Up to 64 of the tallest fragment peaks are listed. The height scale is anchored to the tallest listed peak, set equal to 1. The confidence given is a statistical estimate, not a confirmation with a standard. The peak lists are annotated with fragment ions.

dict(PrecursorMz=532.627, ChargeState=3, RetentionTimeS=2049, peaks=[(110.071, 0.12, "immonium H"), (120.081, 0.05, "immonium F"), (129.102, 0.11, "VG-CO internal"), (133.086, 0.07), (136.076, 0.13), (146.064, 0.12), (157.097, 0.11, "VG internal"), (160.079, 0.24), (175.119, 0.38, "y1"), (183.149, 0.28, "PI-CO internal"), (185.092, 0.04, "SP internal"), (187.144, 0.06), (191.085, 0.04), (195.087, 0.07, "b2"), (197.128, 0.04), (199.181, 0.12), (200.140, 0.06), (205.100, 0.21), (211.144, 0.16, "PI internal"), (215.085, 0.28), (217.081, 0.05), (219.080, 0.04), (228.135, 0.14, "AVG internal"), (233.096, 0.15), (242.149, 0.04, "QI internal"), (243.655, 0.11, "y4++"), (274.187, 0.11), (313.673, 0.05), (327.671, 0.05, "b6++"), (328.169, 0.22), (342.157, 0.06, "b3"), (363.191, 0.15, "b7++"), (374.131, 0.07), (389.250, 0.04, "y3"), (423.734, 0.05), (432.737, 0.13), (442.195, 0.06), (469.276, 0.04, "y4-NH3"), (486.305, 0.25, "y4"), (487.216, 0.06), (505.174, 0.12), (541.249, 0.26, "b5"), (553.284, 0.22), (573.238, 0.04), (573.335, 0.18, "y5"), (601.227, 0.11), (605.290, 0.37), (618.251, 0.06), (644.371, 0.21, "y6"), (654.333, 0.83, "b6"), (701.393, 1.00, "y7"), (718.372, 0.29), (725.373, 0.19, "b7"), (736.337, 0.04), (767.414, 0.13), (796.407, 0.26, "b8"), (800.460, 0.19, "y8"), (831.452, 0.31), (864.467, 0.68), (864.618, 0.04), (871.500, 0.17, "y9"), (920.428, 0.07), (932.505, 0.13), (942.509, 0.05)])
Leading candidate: GHFAQIAAVGASPITR
Conf.: very strong, 99%
Next best: nothing close
Theoretical neutral mass: 1594.8580 Da
Bonds covered: 12 of 15
Protein match: Soluble lytic murein transglycosylase SdpA (sdpA, A0A0H3C7P1)
Position in protein: 361-376
Organism: Caulobacter vibrioides
Observed mass: 1594.859 Da
Specificity: one end was not made by the enzyme
Order not shown by the fragments: G1-H2, A4-Q5, I14-T15

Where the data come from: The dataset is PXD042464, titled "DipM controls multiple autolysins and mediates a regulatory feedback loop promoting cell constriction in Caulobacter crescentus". The material is from Caulobacter vibrioides. The sample: strain: NA1000 derivative; material: cells; extract: anti-FLAG co-immunoprecipitation after formaldehyde crosslinking. enzyme=trypsin. How were the spectra acquired? On Q Exactive Plus, using HCD.